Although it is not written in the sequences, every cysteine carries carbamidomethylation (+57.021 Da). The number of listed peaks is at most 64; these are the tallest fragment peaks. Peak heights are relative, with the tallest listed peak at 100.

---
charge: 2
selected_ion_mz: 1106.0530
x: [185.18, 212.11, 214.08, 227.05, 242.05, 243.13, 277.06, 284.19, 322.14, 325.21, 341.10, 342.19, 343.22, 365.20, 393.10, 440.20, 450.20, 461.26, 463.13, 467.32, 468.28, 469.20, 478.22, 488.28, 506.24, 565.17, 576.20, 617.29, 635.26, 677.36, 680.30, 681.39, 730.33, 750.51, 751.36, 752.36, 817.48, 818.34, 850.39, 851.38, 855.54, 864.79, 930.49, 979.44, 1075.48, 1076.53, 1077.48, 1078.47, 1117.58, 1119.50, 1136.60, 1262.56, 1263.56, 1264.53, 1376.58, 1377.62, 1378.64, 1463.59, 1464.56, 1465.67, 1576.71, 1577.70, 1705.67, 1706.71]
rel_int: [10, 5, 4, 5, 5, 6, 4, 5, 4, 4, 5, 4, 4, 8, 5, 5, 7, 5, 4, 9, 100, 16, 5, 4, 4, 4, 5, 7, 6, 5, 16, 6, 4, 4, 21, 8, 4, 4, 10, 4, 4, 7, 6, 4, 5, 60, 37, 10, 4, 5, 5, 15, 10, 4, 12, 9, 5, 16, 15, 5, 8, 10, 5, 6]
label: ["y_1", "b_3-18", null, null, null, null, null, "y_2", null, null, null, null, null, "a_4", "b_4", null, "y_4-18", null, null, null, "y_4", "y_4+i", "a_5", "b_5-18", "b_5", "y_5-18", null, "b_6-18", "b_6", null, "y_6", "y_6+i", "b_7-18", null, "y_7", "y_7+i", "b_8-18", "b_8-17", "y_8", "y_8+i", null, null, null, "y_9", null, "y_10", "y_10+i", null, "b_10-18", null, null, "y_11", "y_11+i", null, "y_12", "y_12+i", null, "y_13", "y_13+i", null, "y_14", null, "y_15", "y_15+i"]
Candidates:
#1 ATGYLELSNWPEVAPDPSVR[Label:13C(6)15N(4)]: 0.99
Modified residues: a heavy SILAC label on R20
Formula: C93[13C]6H149N21[15N]4O32
Error: +1.4 ppm
Cleavages seen: 14 of 19
Protein match: AP-3 complex subunit beta-1 (AP3B1, O00203)
Residues: 630-649
Species: Homo sapiens

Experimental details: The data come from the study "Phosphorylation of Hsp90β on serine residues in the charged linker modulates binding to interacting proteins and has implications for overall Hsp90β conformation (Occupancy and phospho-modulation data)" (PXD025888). Sample organism: Homo sapiens. Acquisition instrument: Orbitrap Fusion. MS2 resolution: low (0.5 m/z tolerance).